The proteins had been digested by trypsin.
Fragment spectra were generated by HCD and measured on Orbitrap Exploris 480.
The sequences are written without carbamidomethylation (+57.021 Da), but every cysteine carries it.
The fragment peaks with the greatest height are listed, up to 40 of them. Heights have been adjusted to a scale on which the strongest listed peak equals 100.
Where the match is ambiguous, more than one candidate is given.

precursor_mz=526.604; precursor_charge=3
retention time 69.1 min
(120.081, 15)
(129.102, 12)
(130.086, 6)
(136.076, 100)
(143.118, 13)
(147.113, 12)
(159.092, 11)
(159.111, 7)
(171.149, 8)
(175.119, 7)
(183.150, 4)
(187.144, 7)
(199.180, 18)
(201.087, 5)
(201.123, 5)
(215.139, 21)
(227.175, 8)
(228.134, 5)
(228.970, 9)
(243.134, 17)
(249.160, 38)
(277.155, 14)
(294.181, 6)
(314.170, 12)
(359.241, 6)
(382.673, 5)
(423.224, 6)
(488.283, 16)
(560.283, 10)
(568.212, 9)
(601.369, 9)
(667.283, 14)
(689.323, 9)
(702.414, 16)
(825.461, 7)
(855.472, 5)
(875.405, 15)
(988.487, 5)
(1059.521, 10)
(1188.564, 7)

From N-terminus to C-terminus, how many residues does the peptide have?
A total of 12 residues.

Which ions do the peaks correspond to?
120.081 imm F | 129.102 y1-H2O | 130.086 y1-NH3 | 136.076 imm Y | 147.113 y1 | 159.092 imm W | 199.180 LI-CO internal | 201.087 EA internal | 215.139 IE-CO internal | 227.175 LI internal | 243.134 IE internal | 249.160 a2 | 277.155 b2 | 314.170 IEA internal | 423.224 y3 | 560.283 y4 | 689.323 y5 | 875.405 y6 | 988.487 y7 | 1059.521 y8 | 1188.564 y9

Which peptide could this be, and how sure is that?
YLIEALWEHFEK
Estimated probability: 99%

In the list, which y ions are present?
y1, y3, y4, y5, y6, y7, y8 and y9.